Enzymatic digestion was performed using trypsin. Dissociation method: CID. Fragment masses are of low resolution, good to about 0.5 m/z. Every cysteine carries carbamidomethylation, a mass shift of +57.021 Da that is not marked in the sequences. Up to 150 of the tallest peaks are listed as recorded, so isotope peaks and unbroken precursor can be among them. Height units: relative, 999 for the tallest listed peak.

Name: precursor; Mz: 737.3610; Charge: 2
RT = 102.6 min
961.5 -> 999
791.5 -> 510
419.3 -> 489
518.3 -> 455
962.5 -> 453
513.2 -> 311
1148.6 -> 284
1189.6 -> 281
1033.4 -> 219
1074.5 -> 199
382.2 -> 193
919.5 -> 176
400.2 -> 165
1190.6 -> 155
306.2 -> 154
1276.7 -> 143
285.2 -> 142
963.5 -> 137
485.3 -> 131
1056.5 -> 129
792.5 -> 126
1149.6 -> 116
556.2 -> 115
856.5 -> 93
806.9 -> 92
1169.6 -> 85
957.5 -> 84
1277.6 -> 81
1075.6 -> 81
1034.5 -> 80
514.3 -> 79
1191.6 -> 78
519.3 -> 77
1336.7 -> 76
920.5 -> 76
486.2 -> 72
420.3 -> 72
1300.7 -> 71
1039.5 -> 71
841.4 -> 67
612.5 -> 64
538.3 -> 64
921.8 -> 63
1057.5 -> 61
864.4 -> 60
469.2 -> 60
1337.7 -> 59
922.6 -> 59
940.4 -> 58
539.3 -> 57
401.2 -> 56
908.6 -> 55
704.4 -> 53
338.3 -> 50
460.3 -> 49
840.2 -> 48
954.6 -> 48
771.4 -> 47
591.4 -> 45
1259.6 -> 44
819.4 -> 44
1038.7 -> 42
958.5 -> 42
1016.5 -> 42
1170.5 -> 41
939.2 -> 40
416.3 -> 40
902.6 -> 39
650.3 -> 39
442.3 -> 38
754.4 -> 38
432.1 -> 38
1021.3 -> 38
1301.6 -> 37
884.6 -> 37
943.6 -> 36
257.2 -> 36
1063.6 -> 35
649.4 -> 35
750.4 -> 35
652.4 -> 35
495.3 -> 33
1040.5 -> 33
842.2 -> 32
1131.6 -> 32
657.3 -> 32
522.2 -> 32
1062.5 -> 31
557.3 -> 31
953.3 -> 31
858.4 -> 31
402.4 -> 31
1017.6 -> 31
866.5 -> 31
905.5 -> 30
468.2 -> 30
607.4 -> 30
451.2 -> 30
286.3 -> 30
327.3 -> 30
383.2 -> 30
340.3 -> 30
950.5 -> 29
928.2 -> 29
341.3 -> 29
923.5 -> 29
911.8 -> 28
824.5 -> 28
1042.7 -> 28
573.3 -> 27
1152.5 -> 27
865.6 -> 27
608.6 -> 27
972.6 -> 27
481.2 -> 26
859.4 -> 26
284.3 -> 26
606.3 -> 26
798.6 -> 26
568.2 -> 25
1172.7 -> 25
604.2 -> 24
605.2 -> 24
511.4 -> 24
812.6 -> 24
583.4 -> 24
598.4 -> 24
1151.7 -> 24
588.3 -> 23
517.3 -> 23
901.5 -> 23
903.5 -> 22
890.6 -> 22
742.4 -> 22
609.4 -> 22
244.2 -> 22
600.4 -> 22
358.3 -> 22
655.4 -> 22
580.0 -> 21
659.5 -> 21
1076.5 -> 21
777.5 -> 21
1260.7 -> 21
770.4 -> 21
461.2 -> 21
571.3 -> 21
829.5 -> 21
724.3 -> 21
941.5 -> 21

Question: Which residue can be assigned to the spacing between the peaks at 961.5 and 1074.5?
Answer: Taking the difference yields 113.0, in agreement with leucine or isoleucine (L/I), residue mass 113.1.

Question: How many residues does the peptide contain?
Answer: Length: 13 residues.

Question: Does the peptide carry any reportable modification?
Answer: Nope.

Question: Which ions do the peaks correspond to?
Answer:
y4: 416.3
y7 +TME: 777.5
y8 +S: 864.4
y9 +P: 961.5
y10 +I: 1074.5
y11 +D: 1189.6
y12 +F: 1336.7
b2 +HF: 285.2
b3 +D: 400.2
b4 +I: 513.2
y10-H2O: 1056.5
b3-H2O: 382.2
b4-H2O: 495.3
a4: 485.3
b3-H2O M+1: 383.2
b3 M+1: 401.2
b4 M+1: 514.3
y8 M+1: 865.6
y9 M+1: 962.5
y10 M+1: 1075.6
y11 M+1: 1190.6
y12 M+1: 1337.7

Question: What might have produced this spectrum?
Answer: HFDIPSTMEAAVR
Confidence in the match: near certain, 99%